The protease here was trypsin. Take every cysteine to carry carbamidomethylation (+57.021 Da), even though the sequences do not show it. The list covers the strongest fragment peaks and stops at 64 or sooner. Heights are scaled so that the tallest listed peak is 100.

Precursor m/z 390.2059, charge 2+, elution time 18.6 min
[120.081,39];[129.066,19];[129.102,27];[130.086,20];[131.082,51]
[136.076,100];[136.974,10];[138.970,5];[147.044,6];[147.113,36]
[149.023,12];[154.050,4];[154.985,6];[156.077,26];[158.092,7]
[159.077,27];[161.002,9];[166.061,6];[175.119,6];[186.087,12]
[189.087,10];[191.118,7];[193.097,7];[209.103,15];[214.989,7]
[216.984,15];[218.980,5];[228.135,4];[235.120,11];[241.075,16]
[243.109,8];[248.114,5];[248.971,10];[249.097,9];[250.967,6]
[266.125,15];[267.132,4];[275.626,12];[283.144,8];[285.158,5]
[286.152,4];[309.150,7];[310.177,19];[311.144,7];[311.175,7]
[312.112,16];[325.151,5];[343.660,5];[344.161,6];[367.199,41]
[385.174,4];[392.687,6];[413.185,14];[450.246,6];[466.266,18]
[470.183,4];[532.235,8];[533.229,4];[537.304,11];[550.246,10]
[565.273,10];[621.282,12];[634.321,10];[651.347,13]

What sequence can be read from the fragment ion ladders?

The precursor ion at m/z 390.2059 carries charge 2+, so its neutral mass is 778.397 Da.

For the y series, read from the C-terminus and start from water plus a proton (19.018):
y1 147.113: +128.095 = K
y2 310.177: +163.064 = Y
y3 367.199: +57.022 = G
y4 466.266: +99.067 = V
y5 537.304: +71.038 = A
y6 651.347: +114.043 = N
Remainder from the last y ion to MH+: 128.06 = a gap consistent with Q, or A + G

Stepping through the b ions from the N-terminus, beginning from a proton (1.007):
b? 129.066: +128.059 = a gap consistent with Q, or A + G
b? 243.109: +114.043 = N

These singly charged ions give only part of the sequence: [gap 128.059]NAVGYK.

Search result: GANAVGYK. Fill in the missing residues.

GA accounts for the 128.059 gap (calc. 128.059).
Whole peptide: calculated 778.397 Da, measured 778.397.

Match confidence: almost certain
Peak assignments: 147.113: y_1 | 310.177: y_2 | 367.199: y_3 | 466.266: y_4 | 537.304: y_5 | 651.347: y_6 | 129.066: b_2 | 243.109: b_3 | 129.102: y_1-H2O | 130.086: y_1-NH3 | 634.321: y_6-NH3 | 228.135: int(AVG) | 285.158: int(NAV) | 136.076: imm(Y)